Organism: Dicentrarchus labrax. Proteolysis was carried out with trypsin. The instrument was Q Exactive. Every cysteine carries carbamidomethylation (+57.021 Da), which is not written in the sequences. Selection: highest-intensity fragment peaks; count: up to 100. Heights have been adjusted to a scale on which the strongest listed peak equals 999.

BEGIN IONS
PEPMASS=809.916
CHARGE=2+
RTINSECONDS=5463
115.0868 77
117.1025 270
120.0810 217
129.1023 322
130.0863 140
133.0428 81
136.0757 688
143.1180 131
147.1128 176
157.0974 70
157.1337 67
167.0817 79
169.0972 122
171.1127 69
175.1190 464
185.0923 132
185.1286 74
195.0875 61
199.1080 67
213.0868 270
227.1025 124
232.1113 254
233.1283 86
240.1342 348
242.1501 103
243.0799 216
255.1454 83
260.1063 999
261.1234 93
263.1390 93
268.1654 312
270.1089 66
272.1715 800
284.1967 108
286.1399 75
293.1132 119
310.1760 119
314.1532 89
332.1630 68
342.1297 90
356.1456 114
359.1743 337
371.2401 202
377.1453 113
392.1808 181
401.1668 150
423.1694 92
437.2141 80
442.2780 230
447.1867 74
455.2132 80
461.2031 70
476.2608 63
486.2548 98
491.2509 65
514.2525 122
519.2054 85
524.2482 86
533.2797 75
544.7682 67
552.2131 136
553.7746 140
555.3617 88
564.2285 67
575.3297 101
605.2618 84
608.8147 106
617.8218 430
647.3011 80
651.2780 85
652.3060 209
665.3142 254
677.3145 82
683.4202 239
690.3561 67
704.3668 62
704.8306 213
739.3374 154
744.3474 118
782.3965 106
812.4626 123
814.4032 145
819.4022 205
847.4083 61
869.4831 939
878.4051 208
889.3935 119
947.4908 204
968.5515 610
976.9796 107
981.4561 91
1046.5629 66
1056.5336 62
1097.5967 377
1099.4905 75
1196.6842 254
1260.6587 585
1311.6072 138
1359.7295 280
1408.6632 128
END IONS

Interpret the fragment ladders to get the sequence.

The 2+ precursor at m/z 809.916 corresponds to a neutral mass of 1617.817 Da.

y ions: C-terminus first, starting mass water plus a proton (19.018):
y1 175.1190: +156.1012 = R
y2 272.1715: +97.0525 = P
y3 371.2401: +99.0686 = V
y4 442.2780: +71.0379 = A
y5 555.3617: +113.0837 = L/I
y6 683.4202: +128.0585 = Q
y7 812.4626: +129.0424 = E
y8 869.4831: +57.0205 = G
y9 968.5515: +99.0684 = V
y10 1097.5967: +129.0452 = E
y11 1260.6587: +163.0620 = Y
y12 1359.7295: +99.0708 = V
Gap between the last y ion and the whole peptide (MH+): 259.10 = possibly C(+57.02) + V, or M + Q

Series: b; read from: N-terminus; start: a proton (1.007):
b2 260.1063: +259.0990 = possibly C(+57.02) + V, or M + Q
b3 359.1743: +99.0680 = V
b5 651.2780: +292.1037 = possibly E + Y

These steps get as far as {259.0990}VYEVGEQLAVPR, leaving the gaps open. Any L could be I.

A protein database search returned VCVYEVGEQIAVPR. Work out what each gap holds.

Gap 259.0990 -> VC(cam) (259.099)
Whole peptide: calculated 1617.818 Da, measured 1617.817.

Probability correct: 99%
Fragment ions: int VG-CO at 129.1023 | immonium C(cam) at 133.0428 | immonium Y at 136.0757 | int AV-CO at 143.1180 | int VG at 157.0974 | int IA-CO at 157.1337 | int AV at 171.1127 | y1 at 175.1190 | int IA at 185.1286 | a2 at 232.1113 | int QI at 242.1501 | y2-NH3 at 255.1454 | b2 at 260.1063 | int VY at 263.1390 | int AVP at 268.1654 | y2 at 272.1715 | int IAV at 284.1967 | int EVG at 286.1399 | int YE at 293.1132 | b3 at 359.1743 | y3 at 371.2401 | int VYE at 392.1808 | int CVY at 423.1694 | y4 at 442.2780 | int VYEV at 491.2509 | int CVYE at 552.2131 | y5 at 555.3617 | b5 at 651.2780 | y6 at 683.4202 | y7 at 812.4626 | y8 at 869.4831 | y9 at 968.5515 | y10 at 1097.5967 | y11 at 1260.6587 | y12 at 1359.7295